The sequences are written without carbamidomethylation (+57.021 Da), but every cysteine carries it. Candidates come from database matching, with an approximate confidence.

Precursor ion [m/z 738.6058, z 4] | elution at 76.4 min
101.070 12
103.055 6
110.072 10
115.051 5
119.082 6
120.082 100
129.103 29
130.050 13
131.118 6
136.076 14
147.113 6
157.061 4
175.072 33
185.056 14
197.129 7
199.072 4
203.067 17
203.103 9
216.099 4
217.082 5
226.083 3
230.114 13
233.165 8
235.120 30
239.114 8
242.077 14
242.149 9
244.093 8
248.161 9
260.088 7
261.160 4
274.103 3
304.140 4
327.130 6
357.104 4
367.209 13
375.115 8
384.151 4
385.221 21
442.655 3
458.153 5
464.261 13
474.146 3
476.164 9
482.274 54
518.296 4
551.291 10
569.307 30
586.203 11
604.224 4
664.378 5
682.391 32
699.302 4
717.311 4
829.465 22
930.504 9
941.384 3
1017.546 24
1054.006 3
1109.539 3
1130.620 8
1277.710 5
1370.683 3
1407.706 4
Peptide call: DSGDTQLQNEDDVKEFLSTFLSPHTK
Conf.: very strong
Other candidates: none
Calculated mass: 2950.3832 Da | Mass error: +3.7 ppm | Explained intensity: 87% | Cleavages seen: 18 of 25 | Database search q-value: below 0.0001 | Protein match: CheR methyltransferase, SAM binding domain protein (cheR, A0A0B7GXL6) | Measured neutral mass: 2950.394 Da | Order not fixed by the main ion series: D1-S2, N9-E15
Matched peaks: imm. Q 101.07, imm. H 110.07, imm. F 120.08, y1-H2O 129.10, y1 147.11, a2 175.07, b2-H2O 185.06, internal DT-H2O 199.07, b2 203.07, internal NE-CO 216.10, internal DT 217.08, internal NE-H2O 226.08, internal TQ 230.11, internal FL-CO 233.17, internal PH 235.12, internal HT 239.11, b3-H2O 242.08, internal QL 242.15, internal NE 244.09, y2 248.16, b3 260.09, internal FL 261.16, internal GDT 274.10, b4-H2O 357.10, y3-H2O 367.21, b4 375.12, y3 385.22, b5-H2O 458.15, y4-H2O 464.26, internal NEDD 474.15, b5 476.16, y4 482.27, internal KEFL 518.30, y5-H2O 551.29, y5 569.31, b6-H2O 586.20, b6 604.22, y6-H2O 664.38, y6 682.39, b7-H2O 699.30, b7 717.31, y7 829.47, y8 930.50, b9-H2O 941.38, y9 1017.55, y18++ 1054.01, y19-NH3++ 1109.54, y10 1130.62, y11 1277.71

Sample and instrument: Experimental condition: material: cell pellet. Peptides were produced with trypsin as the protease. Acquired on Q Exactive.